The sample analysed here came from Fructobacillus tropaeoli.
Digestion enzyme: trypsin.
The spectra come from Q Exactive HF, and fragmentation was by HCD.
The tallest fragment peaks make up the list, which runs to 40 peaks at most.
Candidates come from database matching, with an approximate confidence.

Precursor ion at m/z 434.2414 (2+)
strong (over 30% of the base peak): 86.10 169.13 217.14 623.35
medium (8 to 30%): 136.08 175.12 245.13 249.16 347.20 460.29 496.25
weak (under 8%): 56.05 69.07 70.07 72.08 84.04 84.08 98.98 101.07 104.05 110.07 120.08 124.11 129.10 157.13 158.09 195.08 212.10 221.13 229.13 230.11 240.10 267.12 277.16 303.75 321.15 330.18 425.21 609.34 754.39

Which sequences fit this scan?
IMYITAR
ID confidence: 0.99
Other possibilities: -

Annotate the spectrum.
imm(L/I) = 86.10, imm(M) = 104.05, imm(Y) = 136.08, y1-NH3 = 158.09, y1 = 175.12, a2 = 217.14, y2-NH3 = 229.13, b2 = 245.13, internal-YI-CO = 249.16, internal-YI = 277.16, y3-NH3 = 330.18, y3 = 347.20, y4 = 460.29, y5 = 623.35, y6 = 754.39

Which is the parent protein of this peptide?
Phosphoglucosamine mutase (glmM, A0A3F3H258), residues 270 to 276.

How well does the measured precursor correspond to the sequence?
Computed m/z 434.2415, giving -0.2 ppm error.

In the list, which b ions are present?
b2.